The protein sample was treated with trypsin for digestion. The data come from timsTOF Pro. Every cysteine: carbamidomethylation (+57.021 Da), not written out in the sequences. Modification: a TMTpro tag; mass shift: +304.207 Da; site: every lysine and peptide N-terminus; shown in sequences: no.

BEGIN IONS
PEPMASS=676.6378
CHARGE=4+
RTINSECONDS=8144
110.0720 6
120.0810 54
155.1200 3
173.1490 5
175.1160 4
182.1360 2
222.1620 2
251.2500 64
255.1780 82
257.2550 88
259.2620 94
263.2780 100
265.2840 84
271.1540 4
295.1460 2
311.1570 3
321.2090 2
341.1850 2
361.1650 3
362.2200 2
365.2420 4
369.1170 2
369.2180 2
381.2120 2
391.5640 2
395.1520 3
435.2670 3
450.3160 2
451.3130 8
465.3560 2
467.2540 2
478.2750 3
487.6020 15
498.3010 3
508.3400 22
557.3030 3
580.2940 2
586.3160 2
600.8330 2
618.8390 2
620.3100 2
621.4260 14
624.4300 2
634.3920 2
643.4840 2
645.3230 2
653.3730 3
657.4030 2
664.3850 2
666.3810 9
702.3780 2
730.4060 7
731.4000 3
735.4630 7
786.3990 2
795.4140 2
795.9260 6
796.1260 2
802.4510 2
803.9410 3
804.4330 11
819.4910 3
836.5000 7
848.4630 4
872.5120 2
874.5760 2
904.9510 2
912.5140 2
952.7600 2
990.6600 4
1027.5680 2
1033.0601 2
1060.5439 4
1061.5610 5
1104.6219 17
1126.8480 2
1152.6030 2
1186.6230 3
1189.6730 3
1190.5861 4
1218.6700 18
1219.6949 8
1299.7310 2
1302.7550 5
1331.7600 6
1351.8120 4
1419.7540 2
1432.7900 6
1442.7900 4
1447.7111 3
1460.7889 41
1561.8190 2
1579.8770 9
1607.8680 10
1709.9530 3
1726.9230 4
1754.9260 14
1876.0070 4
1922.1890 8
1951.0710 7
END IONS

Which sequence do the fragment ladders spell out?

Neutral precursor mass: 2702.522 Da, from m/z 676.6378 at charge 4+.

Reading from the C-terminal end, the y series starts at water plus a proton (19.018):
y1 451.3130: +432.2952 = K(+304.21)
y2 508.3400: +57.0270 = G
y3 621.4260: +113.0860 = L/I
y4 735.4630: +114.0370 = N
y5 836.5000: +101.0370 = T
Between the last y ion and the whole peptide (MH+): 1867.03 = an open gap

b series, read from the N-terminus, starting from a proton (1.007):
b2 557.3030: +556.2957 = possibly D + H, after taking off the terminal +304.21
b4 1104.6219: +547.3189 = possibly D + K(+304.21)
b5 1218.6700: +114.0481 = N
b6 1331.7600: +113.0900 = L/I
b7 1460.7889: +129.0289 = E
b8 1607.8680: +147.0791 = F
b9 1754.9260: +147.0580 = F

Given the precursor mass, the b ion at 1754.9260 and the y ion at 836.5000 break bonds that are 113.11 apart: L/I

The steps fix [gap 556.2957][gap 547.3189]NLEFFLTNLGK, where a mass stands for residues that they leave open. I and L are not distinguished.

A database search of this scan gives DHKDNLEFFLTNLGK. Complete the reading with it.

Gap 556.2957 -> (+304.21)-DH (556.293)
Gap 547.3189 -> K(+304.21)D (547.329)
Its calculated mass is 2702.521 Da, and the precursor gives 2702.522.

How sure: 99%
Peak labels:
110.0720 Imm-H
120.0810 Imm-F
451.3130 y1
487.6020 b7³⁺
508.3400 y2
557.3030 b2
600.8330 b5-H2O²⁺
621.4260 y3
666.3810 b6²⁺
735.4630 y4
795.4140 b8-H2O²⁺
795.9260 b8-NH3²⁺
804.4330 b8²⁺
819.4910 y5-NH3
836.5000 y5
1033.0601 b12-H2O²⁺
1104.6219 b4
1218.6700 b5
1331.7600 b6
1432.7900 a7
1442.7900 b7-H2O
1460.7889 b7
1607.8680 b8
1726.9230 a9
1754.9260 b9
1951.0710 b11-H2O